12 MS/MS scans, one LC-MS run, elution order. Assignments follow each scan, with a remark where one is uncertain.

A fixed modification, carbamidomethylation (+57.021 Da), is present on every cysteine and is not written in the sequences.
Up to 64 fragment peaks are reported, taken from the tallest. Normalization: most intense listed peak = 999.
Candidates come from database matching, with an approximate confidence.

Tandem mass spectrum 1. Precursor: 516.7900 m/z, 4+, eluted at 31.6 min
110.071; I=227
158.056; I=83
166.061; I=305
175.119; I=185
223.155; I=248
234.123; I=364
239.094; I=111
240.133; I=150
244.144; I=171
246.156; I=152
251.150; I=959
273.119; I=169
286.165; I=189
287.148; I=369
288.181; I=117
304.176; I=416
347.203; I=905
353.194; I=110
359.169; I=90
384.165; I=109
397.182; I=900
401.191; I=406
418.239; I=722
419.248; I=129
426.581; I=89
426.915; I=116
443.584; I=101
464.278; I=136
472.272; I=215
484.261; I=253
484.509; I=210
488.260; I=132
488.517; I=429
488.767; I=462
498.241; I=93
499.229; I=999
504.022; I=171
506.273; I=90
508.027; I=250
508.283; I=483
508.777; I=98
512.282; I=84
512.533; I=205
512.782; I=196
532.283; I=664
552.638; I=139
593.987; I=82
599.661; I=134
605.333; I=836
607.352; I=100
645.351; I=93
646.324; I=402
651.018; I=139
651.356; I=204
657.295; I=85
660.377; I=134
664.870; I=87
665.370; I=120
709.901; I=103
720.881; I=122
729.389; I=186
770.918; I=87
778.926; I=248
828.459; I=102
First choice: LHGTVVEGRKIEVNNATAR (prob. 99%)
Formula: C87H150N30O28 | Error: +3.5 ppm
Peak identities:
110.071: immonium H
175.119: y1
223.155: a2
246.156: y2
251.150: b2
304.176: b6++
347.203: y3
418.239: y4
443.584: y12+++
488.517: y18++++
488.767: y18++++ iso1
508.283: b5
512.282: precursor-H2O++++
512.533: precursor-NH3++++
512.782: precursor-NH3++++ iso1
532.283: y5
552.638: y15+++
605.333: y17+++
607.352: b6
646.324: y6
651.018: y18+++
651.356: y18+++ iso1
660.377: b12++
664.870: y12++
665.370: y12++ iso1
709.901: b13++
720.881: y13-NH3++
729.389: y13++
778.926: y14++
828.459: y15++

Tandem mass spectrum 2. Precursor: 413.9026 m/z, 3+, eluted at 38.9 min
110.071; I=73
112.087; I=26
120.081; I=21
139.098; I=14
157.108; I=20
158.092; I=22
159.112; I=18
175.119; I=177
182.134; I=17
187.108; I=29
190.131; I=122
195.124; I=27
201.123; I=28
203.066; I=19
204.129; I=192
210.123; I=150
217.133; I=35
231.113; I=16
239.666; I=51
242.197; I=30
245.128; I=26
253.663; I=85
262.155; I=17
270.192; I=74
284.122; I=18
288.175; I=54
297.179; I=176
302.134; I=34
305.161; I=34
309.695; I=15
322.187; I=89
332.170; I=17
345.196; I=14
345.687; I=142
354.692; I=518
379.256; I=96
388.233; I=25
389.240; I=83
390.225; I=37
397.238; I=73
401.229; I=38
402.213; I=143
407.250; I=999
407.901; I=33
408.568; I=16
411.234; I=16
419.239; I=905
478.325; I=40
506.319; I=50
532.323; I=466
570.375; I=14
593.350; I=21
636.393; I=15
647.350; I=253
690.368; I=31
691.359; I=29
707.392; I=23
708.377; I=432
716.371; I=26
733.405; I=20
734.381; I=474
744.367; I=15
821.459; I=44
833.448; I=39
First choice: RLHVSN(+0.98)IPFR (prob. 99%)
Formula: C56H90N18O14 | Error: -1.9 ppm
Peak identities:
110.071: immonium H
112.087: immonium R-NH3
120.081: immonium F
157.108: y1-H2O
158.092: y1-NH3
159.112: internal VS-CO
175.119: y1
187.108: internal VS
195.124: b3-H2O++
203.066: internal SN(+0.98)
204.129: b3++
210.123: y3++
217.133: internal PF-CO
242.197: a2
245.128: internal PF
253.663: b4++
270.192: b2
284.122: internal VSN(+0.98)-H2O
288.175: b5-H2O++
297.179: b5++
302.134: internal VSN(+0.98)
305.161: y2-NH3
322.187: y2
345.687: b6-H2O++
354.692: b6++
379.256: a3
389.240: b3-H2O
390.225: b3-NH3
401.229: y3-H2O
402.213: y3-NH3
407.250: b3
407.901: precursor-H2O+++
411.234: b7++
419.239: y3
478.325: a4
506.319: b4
532.323: y4
593.350: b5
647.350: y5
690.368: b6-H2O
708.377: b6
716.371: y6-H2O
734.381: y6
821.459: b7
833.448: y7

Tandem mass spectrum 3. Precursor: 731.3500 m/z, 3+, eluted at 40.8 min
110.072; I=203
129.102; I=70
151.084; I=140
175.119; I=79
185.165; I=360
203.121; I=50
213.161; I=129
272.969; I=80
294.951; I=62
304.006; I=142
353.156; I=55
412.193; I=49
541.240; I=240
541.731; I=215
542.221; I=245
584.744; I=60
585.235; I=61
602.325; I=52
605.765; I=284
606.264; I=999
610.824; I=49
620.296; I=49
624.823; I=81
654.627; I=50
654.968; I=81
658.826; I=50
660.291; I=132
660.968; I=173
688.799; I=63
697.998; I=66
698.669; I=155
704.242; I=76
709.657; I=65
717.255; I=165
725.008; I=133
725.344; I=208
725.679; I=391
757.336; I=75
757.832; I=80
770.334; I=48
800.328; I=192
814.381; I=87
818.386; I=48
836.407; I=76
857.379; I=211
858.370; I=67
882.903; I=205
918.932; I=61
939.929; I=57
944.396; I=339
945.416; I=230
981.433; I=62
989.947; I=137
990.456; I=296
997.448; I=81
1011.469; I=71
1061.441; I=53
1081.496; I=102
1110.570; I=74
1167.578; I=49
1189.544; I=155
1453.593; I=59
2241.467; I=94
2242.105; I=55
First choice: VLTN(+0.98)HIHTGHHSSMFWMR (prob. 55%) or VLTNHIHTGHHSSMFWMR at M+1 (prob. 45%)
Organism: Homo sapiens
Peak identities (first sequence):
110.072: immonium H
175.119: y1
185.165: a2
213.161: b2
541.240: y8++
624.823: b11++
688.799: y11++
725.344: precursor-H2O+++
725.679: precursor-NH3+++
757.336: y12++
757.832: y12++ iso1
770.334: y5
857.379: y6
939.929: y15++
944.396: y7
981.433: y16-H2O++
990.456: y16++

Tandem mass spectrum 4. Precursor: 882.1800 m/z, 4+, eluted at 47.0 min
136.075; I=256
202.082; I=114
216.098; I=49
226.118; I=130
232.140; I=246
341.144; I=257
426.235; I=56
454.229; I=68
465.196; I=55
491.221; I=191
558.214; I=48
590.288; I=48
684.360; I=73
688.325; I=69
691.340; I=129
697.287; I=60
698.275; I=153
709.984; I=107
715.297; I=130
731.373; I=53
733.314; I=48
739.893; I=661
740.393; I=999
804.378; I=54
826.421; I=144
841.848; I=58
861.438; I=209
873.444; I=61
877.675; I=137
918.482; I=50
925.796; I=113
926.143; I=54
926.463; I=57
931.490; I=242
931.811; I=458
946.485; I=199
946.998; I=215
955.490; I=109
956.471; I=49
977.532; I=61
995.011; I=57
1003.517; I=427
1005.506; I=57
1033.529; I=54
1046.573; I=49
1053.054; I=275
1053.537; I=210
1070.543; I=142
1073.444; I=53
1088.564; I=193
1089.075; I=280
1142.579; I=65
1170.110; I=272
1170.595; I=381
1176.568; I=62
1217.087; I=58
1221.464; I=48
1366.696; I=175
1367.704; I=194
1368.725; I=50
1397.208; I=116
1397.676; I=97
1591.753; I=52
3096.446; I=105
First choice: SNGTNTSAPQDIYAVNGIAFHPVHGTLATVGSDGR at M+1 (prob. 45%) or SNGTNTSAPQ(+0.98)DIYAVNGIAFHPVHGTLATVGSDGR (prob. 45%)
Organism: Homo sapiens
Peak identities (first sequence):
136.075: immonium Y
202.082: b2
232.140: y2
341.144: internal PQD
454.229: internal PQDI
491.221: y5
558.214: b6-NH3
590.288: y6
688.325: internal PQDIYA
691.340: y7
715.297: b8-H2O
733.314: b8
861.438: y17++
877.675: precursor-NH3++++
931.490: y27+++
946.485: y19++
995.011: y20-NH3++
1003.517: y20++
1033.529: y11
1053.054: y21++
1073.444: b11
1088.564: y22++
1089.075: y22++ iso1
1170.110: y23++
1170.595: y12
1366.696: y14
1367.704: y14 iso1

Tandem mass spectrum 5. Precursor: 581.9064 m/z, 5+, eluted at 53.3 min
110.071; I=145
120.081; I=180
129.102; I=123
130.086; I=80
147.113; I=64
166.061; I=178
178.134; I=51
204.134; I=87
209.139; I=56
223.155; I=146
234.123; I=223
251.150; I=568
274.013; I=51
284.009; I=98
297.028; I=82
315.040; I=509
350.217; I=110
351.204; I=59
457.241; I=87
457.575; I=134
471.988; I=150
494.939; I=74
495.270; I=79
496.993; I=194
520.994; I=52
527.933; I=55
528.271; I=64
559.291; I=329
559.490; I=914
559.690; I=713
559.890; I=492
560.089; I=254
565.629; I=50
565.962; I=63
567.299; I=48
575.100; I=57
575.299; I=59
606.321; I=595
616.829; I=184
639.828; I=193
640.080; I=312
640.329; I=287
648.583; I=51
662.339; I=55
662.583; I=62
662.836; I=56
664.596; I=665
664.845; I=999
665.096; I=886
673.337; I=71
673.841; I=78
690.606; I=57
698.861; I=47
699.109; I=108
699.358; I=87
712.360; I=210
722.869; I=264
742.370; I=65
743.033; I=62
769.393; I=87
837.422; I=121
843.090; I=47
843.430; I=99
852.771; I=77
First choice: LHVSNIPFRFRDPDLRQMFGQFGK (prob. 90%)
Formula: C133H201N39O33S | Error: -0.5 ppm
Peak identities:
110.071: immonium H
120.081: immonium F
129.102: y1-H2O
130.086: y1-NH3
147.113: y1
204.134: y2
223.155: a2
251.150: b2
350.217: b3
351.204: y3
494.939: b12+++
495.270: b12+++ iso1
559.291: y23^5
559.490: y23^5 iso1
559.690: y23^5 iso2
559.890: y23^5 iso3
565.629: b14+++
565.962: b14+++ iso1
606.321: y10++
712.360: y12++
852.771: y21+++

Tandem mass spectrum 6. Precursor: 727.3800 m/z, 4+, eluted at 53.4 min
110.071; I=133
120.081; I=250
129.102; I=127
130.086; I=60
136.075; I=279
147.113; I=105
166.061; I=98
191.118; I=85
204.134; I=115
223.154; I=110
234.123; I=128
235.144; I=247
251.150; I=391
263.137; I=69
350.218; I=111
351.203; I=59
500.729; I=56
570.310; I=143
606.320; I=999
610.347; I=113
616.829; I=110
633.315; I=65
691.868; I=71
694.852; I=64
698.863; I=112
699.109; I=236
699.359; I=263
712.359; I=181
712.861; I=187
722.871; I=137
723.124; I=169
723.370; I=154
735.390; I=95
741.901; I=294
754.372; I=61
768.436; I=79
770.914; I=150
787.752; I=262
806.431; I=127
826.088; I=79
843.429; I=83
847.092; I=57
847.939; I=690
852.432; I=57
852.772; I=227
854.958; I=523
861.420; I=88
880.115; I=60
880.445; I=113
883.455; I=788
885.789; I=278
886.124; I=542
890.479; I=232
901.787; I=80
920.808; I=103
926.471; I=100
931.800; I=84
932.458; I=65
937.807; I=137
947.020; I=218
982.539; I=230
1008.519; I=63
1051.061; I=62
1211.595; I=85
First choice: LHVSNIPFRFRDPDLRQMFGQFGK at M+1 (prob. 70%) or LHVSNIPFRFRDPDLRQMFGQ(+0.98)FGK (prob. 10%) or LHVSNIPFRFRDPDLRQ(+0.98)MFGQFGK (prob. 10%)
Peak identities (first sequence):
110.071: immonium H
120.081: immonium F
129.102: y1-H2O
130.086: y1-NH3
147.113: y1
204.134: y2
223.154: a2
251.150: b2
350.218: b3
351.203: y3
606.320: y10++
698.863: y23++++
699.109: y23++++ iso1
699.359: y23++++ iso2
712.359: y12++
712.861: y12++ iso1
722.871: precursor-NH3++++
723.124: precursor-NH3++++ iso1
723.370: precursor-NH3++++ iso2
741.901: b12++
847.939: b14++
852.432: b21+++
852.772: y21+++
885.789: y22+++
886.124: y22+++ iso1
890.479: b8-H2O
982.539: b16++

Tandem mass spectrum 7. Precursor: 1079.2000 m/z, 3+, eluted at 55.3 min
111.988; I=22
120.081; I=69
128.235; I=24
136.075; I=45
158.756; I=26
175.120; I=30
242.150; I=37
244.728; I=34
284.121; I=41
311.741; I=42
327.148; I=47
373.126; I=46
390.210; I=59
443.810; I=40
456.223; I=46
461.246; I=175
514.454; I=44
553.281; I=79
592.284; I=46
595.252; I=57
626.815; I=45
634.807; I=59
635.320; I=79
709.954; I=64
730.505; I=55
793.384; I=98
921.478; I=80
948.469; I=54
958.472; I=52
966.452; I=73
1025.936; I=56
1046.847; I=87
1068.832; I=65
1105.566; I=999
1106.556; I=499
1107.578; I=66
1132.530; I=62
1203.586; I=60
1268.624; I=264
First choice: LAGMTLTYDPTTAAIQNGFYPSPYSIATNR at M+1 (prob. 85%)
Formula: C145H220N36O46S | Organism: Homo sapiens
Peak identities:
120.081: immonium F
136.075: immonium Y
175.120: y1
242.150: b3
390.210: y3
456.223: b5-H2O
461.246: y4
553.281: y10++
634.807: y11++
921.478: y8
966.452: b9
1105.566: y10
1268.624: y11

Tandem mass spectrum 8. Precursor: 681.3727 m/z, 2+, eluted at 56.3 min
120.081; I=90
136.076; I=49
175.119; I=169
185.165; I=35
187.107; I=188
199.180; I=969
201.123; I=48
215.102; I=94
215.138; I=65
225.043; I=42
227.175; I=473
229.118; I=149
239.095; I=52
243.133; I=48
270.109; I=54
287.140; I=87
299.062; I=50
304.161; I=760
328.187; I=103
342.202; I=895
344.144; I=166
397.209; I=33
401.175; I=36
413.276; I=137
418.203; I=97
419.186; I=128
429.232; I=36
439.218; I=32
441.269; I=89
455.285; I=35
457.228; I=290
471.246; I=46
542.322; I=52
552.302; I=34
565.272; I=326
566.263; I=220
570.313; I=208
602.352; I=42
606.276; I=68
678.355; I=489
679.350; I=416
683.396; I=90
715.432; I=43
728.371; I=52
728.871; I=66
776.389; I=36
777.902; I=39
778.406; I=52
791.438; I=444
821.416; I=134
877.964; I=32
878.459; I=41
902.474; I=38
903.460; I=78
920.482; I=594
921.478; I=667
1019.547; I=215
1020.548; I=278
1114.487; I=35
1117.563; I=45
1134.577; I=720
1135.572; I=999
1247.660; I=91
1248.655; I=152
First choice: ILDVEIIFNER at M+1 (prob. 90%)
Formula: C62H101N15O19
Peak identities:
120.081: immonium F
175.119: y1
187.107: internal DV-CO
199.180: a2
201.123: internal LD-CO
215.102: internal DV
215.138: internal EI-CO
227.175: b2
229.118: internal LD
243.133: internal EI
304.161: y2
328.187: internal LDV
342.202: b3
344.144: internal DVE
401.175: y3-NH3
413.276: a4
418.203: y3
441.269: b4
455.285: internal VEII
457.228: internal LDVE
552.302: b5-H2O
565.272: y4
570.313: b5
678.355: y5
683.396: b6
791.438: y6
902.474: y7-H2O
903.460: y7-NH3
920.482: y7
921.478: y7 iso1
1019.547: y8
1020.548: y8 iso1
1134.577: y9
1135.572: y9 iso1
1247.660: y10
1248.655: y10 iso1

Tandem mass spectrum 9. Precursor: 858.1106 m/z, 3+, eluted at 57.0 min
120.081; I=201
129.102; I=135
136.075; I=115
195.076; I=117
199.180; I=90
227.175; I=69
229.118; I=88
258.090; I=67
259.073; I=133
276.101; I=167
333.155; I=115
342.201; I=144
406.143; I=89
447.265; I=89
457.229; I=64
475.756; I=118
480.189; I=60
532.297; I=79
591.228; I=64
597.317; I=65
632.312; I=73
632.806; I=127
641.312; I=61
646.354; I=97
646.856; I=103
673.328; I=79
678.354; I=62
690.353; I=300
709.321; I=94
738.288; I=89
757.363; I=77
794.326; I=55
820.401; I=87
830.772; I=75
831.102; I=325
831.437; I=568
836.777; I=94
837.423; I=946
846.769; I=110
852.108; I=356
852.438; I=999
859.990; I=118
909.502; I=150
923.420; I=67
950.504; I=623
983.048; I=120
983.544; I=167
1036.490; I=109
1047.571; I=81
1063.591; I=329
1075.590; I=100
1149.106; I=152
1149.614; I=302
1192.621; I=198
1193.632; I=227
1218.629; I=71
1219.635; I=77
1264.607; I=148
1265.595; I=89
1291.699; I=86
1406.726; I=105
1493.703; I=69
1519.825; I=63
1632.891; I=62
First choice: QM(+15.99)FGQFGKILDVEIIFNERGSK (prob. 99%)
Formula: C116H182N30O34S | Error: -2.2 ppm
Peak identities:
120.081: immonium F
129.102: y1-H2O
199.180: internal IL-CO
227.175: internal IL
229.118: internal LD
258.090: b2-H2O
259.073: b2-NH3
276.101: b2
333.155: internal FGQ
342.201: internal ILD
406.143: b3-NH3
447.265: y4
457.229: internal LDVE
475.756: y8++
480.189: b4
532.297: y9++
591.228: b5-NH3
632.312: b11-H2O++
632.806: b11-NH3++
641.312: b11++
646.354: y11++
646.856: y11++ iso1
673.328: y6-NH3
690.353: y6
738.288: b6-NH3
794.326: b7-H2O
820.401: y7-NH3
836.777: precursor-CH4SO+++
837.423: y7
852.108: precursor-H2O+++
852.438: precursor-NH3+++
909.502: y16++
923.420: b8-NH3
950.504: y8
983.048: y17++
983.544: y17++ iso1
1036.490: b9-NH3
1063.591: y9
1075.590: y19++
1149.106: y20++
1149.614: y20++ iso1
1192.621: y10
1193.632: y10 iso1
1264.607: b11-NH3
1291.699: y11
1406.726: y12
1519.825: y13
1632.891: y14

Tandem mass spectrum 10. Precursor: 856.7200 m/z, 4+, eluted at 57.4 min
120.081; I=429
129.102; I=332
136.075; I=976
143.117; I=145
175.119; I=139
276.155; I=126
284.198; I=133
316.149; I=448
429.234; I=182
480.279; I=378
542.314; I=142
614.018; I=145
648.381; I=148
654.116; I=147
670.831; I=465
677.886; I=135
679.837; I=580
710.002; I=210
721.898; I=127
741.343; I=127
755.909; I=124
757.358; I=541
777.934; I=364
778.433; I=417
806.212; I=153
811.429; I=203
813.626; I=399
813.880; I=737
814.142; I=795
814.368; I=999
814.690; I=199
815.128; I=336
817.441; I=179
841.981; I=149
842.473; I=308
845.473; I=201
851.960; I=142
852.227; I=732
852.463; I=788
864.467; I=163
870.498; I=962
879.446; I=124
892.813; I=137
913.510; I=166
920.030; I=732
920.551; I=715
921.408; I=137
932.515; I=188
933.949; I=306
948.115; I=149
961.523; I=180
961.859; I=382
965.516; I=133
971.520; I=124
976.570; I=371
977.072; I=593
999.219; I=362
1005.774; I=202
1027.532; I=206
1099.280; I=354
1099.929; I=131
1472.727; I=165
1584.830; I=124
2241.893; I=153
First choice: SDLLLSGRDWNTLIVGKLSPWIRPDSKVEK at M+1 (prob. 45%) or SDLLLSGRDWN(+0.98)TLIVGKLSPWIRPDSKVEK (prob. 40%)
Organism: Homo sapiens
Peak identities (first sequence):
129.102: y1-H2O
276.155: y2
316.149: b3
429.234: b4
542.314: b5
670.831: b12-H2O++
677.886: y11++
679.837: b12++
777.934: y13++
778.433: y13++ iso1
841.981: y14++
842.473: b8
851.960: precursor-H2O++++
852.227: precursor-NH3++++
870.498: y15++
920.030: y16++
976.570: y17++
977.072: y17++ iso1
1584.830: b14

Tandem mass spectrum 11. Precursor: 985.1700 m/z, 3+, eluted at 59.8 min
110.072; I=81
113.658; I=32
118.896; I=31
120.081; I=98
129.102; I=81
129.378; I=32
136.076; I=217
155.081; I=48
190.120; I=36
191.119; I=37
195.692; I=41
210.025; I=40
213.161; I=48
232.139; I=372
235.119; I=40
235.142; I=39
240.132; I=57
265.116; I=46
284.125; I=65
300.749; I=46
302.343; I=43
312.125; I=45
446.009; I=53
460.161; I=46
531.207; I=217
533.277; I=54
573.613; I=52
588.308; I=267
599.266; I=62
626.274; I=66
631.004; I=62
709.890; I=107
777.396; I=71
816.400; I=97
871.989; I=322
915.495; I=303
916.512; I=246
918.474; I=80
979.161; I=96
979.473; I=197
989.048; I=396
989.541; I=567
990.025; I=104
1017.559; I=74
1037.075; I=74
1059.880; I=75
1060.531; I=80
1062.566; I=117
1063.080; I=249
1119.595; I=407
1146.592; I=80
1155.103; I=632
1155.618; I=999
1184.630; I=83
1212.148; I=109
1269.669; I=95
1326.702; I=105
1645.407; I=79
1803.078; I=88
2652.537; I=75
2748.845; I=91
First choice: ATENDIANFFSPLNPIRVHIDIGADGR at M+1 (prob. 70%) or ATENDIAN(+0.98)FFSPLNPIRVHIDIGADGR (prob. 20%)
Organism: Homo sapiens
Peak identities (first sequence):
110.072: immonium H
120.081: immonium F
155.081: b2-H2O
232.139: y2
284.125: b3-H2O
531.207: b5
588.308: y6
626.274: b6-H2O
709.890: y13++
871.989: y16++
915.495: y17++
979.161: precursor-NH3+++
989.048: y18++
989.541: y18++ iso1
1060.531: b19-NH3++
1062.566: y19++
1119.595: y20++
1146.592: y21-NH3++
1155.103: y21++

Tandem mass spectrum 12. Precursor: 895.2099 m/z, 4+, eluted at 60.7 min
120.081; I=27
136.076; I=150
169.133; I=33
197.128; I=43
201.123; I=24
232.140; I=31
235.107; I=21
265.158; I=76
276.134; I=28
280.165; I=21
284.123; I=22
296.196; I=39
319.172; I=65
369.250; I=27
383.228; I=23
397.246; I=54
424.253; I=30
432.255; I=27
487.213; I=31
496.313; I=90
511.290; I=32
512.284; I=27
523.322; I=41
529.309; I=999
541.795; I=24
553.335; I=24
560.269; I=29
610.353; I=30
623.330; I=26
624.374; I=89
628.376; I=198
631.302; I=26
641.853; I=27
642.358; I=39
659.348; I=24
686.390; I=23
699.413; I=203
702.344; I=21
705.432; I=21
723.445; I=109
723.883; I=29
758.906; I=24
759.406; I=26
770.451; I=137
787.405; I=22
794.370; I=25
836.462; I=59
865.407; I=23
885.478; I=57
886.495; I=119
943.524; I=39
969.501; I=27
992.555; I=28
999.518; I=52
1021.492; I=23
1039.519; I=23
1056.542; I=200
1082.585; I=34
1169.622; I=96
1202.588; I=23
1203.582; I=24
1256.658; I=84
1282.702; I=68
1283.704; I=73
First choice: LSPVVGAVYGPELYAASSFQADVSLGNDAAVPLSGR (prob. 99%)
Formula: C160H249N41O52 | Error: +0.1 ppm | Organism: Homo sapiens
Peak identities:
120.081: immonium F
136.076: immonium Y
169.133: internal PV-CO
197.128: internal PV
201.123: b2
232.140: y2
235.107: internal YA
265.158: y5++
276.134: internal FQ
280.165: b3-H2O
284.123: internal GPE
296.196: internal PVV
319.172: y3
369.250: a4
383.228: internal SPVV
397.246: b4
424.253: internal PVVGA
432.255: y4
496.313: b5
512.284: y5-NH3
523.322: internal PVVGAV
529.309: y5
553.335: b6
624.374: b7
628.376: y6
699.413: y7
705.432: b8-H2O
723.445: b8
770.451: y8
885.478: y9
886.495: b9
943.524: b10
999.518: y10
1039.519: y11-NH3
1056.542: y11
1169.622: b12
1256.658: y13
1282.702: b13
1283.704: b13 iso1

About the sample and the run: Sample from Homo sapiens. Digestion was done with trypsin. Peptide fragmentation: HCD.